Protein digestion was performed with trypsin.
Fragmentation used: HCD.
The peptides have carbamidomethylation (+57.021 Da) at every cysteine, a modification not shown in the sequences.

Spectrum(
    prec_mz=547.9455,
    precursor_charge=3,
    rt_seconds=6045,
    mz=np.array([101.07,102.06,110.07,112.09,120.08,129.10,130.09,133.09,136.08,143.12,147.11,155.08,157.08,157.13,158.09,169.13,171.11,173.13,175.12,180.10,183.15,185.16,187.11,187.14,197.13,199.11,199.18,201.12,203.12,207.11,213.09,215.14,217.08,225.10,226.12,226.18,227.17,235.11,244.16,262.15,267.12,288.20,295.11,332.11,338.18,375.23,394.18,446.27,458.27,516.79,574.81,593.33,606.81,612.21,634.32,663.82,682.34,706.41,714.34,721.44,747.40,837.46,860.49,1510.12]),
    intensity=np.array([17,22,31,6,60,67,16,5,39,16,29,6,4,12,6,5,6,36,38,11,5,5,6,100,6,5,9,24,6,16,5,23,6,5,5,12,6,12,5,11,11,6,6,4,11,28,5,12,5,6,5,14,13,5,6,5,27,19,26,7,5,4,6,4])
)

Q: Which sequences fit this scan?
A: TLTDDM[+15.9949]LDKFASIR
Reliability: 0.99
Alternative assignments: nothing close

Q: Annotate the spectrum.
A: 112.09 = imm R-NH3, 120.08 = imm F, 158.09 = y1-NH3, 175.12 = y1, 187.14 = a2, 197.13 = b2-H2O, 215.14 = b2, 288.20 = y2, 332.11 = TDD internal, 375.23 = y3, 446.27 = y4, 663.82 = y11++, 682.34 = y12-CH4SO++, 714.34 = y12++, 721.44 = y6